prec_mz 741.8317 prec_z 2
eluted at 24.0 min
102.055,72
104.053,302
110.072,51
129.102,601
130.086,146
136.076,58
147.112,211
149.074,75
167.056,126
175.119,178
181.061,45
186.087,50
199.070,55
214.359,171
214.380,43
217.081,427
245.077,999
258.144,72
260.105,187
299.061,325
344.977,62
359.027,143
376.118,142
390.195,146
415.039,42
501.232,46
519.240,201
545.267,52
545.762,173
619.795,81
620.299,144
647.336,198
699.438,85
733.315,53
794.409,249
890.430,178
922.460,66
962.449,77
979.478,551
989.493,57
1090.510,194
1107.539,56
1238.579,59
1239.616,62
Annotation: 147.11 is y1, 390.20 is y3, 519.24 is y4, 647.34 is y5, 794.41 is y6, 922.46 is y7, 979.48 is y8, 1107.54 is y9, 1238.58 is y10, 619.80 is y10++, 245.08 is b2, 376.12 is b3, 129.10 is y1-H2O, 130.09 is y1-NH3, 258.14 is y2-H2O, 501.23 is y4-H2O, 962.45 is y8-NH3, 1090.51 is y9-NH3, 545.27 is y9-H2O++, 545.76 is y9-NH3++, 217.08 is a2, 733.32 is prec-NH3++, 186.09 is internal-QG, 260.11 is internal-MQ, 102.06 is imm E, 104.05 is imm M
First choice: DEMQGQFKENEK
Posterior probability: 0.99
Theoretical neutral mass: 1481.6457 Da | Error: +2.1 ppm | Explained intensity: 74% | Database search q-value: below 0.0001 | From protein: Myosin motor domain-containing protein (DPMN_026642, A0A9D4RDQ0) | Species: Dreissena polymorpha | Residues whose order the peaks leave open: D1-E2, N10-E11

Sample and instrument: This one is from Dreissena polymorpha. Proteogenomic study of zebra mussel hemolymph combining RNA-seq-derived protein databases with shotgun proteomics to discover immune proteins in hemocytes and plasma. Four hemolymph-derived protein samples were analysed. Digested with trypsin. For these measurements the instrument was Q Exactive.